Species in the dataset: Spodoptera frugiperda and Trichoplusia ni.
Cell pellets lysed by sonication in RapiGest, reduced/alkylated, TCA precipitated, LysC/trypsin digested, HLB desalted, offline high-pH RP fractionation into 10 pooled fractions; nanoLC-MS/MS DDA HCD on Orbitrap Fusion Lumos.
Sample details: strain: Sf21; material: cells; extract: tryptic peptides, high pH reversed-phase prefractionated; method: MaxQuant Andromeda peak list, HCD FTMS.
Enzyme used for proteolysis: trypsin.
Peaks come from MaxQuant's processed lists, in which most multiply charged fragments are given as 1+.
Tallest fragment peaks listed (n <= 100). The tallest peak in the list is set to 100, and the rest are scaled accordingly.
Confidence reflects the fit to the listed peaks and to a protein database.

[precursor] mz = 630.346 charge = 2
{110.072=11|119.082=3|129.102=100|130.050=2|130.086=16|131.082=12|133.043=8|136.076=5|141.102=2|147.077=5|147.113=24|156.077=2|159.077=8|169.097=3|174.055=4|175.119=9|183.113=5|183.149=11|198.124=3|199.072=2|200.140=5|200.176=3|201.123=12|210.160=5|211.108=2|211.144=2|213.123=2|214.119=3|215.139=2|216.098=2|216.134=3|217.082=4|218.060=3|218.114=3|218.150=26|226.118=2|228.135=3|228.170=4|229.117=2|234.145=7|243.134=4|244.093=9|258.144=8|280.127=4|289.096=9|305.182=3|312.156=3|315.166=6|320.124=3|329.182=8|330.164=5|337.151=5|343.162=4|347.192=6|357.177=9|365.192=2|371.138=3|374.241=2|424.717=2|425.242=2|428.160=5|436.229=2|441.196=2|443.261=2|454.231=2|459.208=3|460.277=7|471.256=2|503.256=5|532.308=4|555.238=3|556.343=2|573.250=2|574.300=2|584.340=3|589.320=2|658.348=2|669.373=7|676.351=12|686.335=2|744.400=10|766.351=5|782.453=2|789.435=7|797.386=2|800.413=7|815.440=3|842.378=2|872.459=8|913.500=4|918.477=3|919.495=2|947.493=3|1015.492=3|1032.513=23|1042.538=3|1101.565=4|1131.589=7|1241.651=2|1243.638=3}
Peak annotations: y_1-H2O (129.102); y_1-NH3 (130.086); y_1 (147.113); y_2-H2O (200.140); a_2 (200.176); y_2-NH3 (201.123); b_2-H2O (210.160); b_2-NH3 (211.144); y_2 (218.150); b_2 (228.170); y_3-H2O (329.182); y_3-NH3 (330.164); int. VNE (343.162); y_3 (347.192); int. NEI (357.177); a_4 (443.261); b_4-NH3 (454.231); int. EISE (459.208); y_4 (460.277); b_4 (471.256); a_5 (556.343); b_5 (584.340); y_5 (589.320); y_6 (676.351); y_7 (789.435); b_7 (800.413); b_8 (913.500); y_8 (918.477); y_9-NH3 (1015.492); y_9 (1032.513); b_9 (1042.538); y_10 (1131.589)
Putative peptide: KVNEISELEAK, probability 99%
Explained intensity: 53%
Bond coverage: 10 of 10
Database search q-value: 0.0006
Source protein: Prefoldin subunit 4 (LOC126910662, A0A2H1VXB2)
Residues: 95-105
Order taken from the database: none